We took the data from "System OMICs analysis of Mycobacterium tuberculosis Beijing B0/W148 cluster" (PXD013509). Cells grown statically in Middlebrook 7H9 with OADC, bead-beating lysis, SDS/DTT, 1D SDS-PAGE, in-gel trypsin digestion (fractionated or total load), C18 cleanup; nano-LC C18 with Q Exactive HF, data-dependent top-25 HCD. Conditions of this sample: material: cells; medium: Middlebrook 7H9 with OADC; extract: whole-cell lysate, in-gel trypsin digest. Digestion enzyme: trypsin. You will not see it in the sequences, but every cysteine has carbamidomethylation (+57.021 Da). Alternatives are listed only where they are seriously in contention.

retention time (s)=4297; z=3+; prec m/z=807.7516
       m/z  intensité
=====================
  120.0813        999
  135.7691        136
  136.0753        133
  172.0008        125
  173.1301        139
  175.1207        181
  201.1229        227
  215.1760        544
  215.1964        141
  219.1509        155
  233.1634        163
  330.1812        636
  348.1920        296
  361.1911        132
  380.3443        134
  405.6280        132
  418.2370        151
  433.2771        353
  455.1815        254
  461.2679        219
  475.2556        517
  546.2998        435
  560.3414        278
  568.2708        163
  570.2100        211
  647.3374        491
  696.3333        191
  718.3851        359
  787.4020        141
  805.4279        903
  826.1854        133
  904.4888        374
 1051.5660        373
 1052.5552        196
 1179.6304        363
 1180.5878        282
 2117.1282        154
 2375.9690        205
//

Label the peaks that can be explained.
imm F (120.0813), a2 (173.1301), y1 (175.1207), b2 (201.1229), b3-H2O (330.1812), b3 (348.1920), y4 (418.2370), b4 (461.2679), y5 (475.2556), y6 (546.2998), b5 (560.3414), internal PNNEI (568.2708), y7 (647.3374), internal PNNEIQ (696.3333), y8 (718.3851), y9-H2O (787.4020), y9 (805.4279), y10 (904.4888), y11 (1051.5660), y12 (1179.6304)

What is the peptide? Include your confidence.
VTFIVDPNNEIQFVSATAGSVGR (prob. 0.99)